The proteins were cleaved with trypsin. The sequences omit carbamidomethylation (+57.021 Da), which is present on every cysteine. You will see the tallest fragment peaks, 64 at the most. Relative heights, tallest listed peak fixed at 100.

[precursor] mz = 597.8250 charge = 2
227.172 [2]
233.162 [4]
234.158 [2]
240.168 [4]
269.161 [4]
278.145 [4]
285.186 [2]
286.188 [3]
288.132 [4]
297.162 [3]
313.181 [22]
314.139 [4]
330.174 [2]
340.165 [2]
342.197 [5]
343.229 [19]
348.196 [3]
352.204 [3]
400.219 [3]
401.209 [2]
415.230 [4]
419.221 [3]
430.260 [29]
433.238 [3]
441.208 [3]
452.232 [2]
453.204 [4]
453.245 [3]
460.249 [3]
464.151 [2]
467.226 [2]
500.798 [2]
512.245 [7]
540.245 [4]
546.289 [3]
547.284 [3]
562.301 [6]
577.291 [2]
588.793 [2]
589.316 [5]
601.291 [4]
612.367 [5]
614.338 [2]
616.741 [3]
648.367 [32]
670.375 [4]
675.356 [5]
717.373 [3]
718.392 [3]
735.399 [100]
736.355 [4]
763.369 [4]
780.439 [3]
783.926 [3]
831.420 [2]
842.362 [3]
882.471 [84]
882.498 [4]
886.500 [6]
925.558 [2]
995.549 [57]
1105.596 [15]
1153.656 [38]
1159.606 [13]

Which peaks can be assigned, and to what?
- 285.186: a3
- 313.181: b3
- 343.229: y3
- 430.260: y4
- 460.249: b4
- 547.284: b5
- 562.301: y10++
- 589.316: p-NH3++
- 601.291: b6-NH3
- 648.367: y6
- 735.399: y7
- 882.471: y8
- 995.549: y9
- 1105.596: y10-H2O

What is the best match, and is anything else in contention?
AQLFSAFSPVK, 0.99

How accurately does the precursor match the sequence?
The m/z calculates to 597.8295, so the error is -7.5 ppm.

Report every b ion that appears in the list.
b3, b4 and b5.

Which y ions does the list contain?
y3, y4, y6, y7, y8, y9 and y10.